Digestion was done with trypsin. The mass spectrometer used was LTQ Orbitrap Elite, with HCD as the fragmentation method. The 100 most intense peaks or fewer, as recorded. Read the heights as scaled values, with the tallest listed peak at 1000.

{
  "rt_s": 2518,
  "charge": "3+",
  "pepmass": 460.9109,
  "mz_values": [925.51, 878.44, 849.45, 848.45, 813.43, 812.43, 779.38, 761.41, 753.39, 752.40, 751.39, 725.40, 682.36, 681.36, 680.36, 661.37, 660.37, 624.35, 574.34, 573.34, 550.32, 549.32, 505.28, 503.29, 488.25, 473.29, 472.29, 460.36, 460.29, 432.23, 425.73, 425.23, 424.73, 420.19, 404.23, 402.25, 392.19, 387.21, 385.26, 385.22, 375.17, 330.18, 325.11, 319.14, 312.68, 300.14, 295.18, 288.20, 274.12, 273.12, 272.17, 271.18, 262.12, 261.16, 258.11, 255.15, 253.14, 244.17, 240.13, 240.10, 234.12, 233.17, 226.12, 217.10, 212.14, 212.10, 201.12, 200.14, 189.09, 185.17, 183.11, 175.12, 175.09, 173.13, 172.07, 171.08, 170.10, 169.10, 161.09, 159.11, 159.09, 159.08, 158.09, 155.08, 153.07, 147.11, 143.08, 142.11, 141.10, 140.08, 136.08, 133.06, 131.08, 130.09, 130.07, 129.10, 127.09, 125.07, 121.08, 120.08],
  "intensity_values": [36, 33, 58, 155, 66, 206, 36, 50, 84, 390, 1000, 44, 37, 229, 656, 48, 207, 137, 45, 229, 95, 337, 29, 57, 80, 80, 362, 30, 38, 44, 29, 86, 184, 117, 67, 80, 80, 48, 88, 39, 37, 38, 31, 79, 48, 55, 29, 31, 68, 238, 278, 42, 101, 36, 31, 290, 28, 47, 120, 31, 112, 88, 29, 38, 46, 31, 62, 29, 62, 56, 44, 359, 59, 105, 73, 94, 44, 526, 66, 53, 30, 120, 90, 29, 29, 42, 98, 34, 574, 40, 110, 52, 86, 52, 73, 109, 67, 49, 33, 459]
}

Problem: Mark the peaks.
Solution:
  175.12 y1 +R
  272.17 y2 +P
  385.26 y3 +L
  472.29 y4 +S
  573.34 y5 +T
  660.37 y6 +S
  761.41 y7 +T
  848.45 y8 +S
  424.73 y8^2
  159.08 b2 +TG
  273.12 b3 +N
  420.19 b4 +F
  158.09 y1-NH3
  255.15 y2-NH3
  131.08 a2
  392.19 a4
  319.14 internal-GNF
  120.08 immonium F
  121.08 immonium F M+1
  274.12 b3 M+1
  425.23 y8^2 M+1
  425.73 y8^2 M+2
  473.29 y4 M+1
  574.34 y5 M+1
  661.37 y6 M+1
  849.45 y8 M+1

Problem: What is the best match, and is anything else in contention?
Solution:
  TGNFISTSTSLPR: very high, 99%
Likely co-fragmented peptide: APAMFNIR/2 at m/z 460.25, with b2 169.10, b3 240.13, y2 288.20, y3 402.25, y4 549.32, y5 680.36, y6 751.39